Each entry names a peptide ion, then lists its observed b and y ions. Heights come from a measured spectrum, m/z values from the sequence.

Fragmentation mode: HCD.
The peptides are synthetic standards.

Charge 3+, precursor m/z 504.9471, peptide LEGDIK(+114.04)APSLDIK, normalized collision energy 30
147.113 10 y1
243.134 30 b2
260.197 31 y2
300.155 3 b3
336.700 20 y6++
372.219 2 y7++
375.224 5 y3
415.182 20 b4
488.308 5 y4
493.287 9 y8++
528.266 14 b5
549.830 9 y9++
575.340 15 y5
607.343 3 y10++
635.854 4 y11++
672.393 100 y6
700.375 7 y12++
743.430 50 y7
770.404 4 b6
841.441 5 b7
985.568 10 y8

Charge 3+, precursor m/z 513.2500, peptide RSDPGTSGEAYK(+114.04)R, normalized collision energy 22
290.664 2 y3++
307.648 1 b6++
326.182 4 y4++
359.167 5 b3
390.704 1 y5++
417.257 4 y2
419.214 4 y6++
444.196 6 b9++
462.730 4 y7++
479.715 4 b10++
513.242 100 b5
580.320 13 y3
590.291 4 y10++
614.289 7 b6
651.357 13 y4
701.321 5 b7
758.343 5 b8
780.400 3 y5
837.421 5 y6
887.385 6 b9
924.453 2 y7
958.422 2 b10

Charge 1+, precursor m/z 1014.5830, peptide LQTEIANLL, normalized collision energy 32
242.150 100 b2
245.186 5 y2
343.198 40 b3
359.229 4 y3
472.240 95 b4
585.324 28 b5
656.361 18 b6
770.404 23 b7
773.440 5 y7
883.488 29 b8

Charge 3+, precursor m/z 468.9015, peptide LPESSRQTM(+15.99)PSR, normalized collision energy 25
211.144 8 b2
359.204 5 y3
489.743 3 y8++
533.259 30 y9++
597.780 65 y10++
646.307 100 y11++

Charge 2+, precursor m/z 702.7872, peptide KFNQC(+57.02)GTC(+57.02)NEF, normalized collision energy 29
166.086 38 y1
276.171 15 b2
295.129 7 y2
368.166 2 b6++
390.214 16 b3
409.172 9 y3
418.690 12 b7++
498.705 2 b8++
518.272 18 b4
555.726 7 b9++
569.202 11 y4
620.248 100 b10++
670.250 2 y5
678.303 28 b5
727.272 3 y6
735.324 19 b6
836.372 52 b7
887.302 7 y7
996.403 39 b8
1015.361 3 y8
1110.446 34 b9
1239.488 14 b10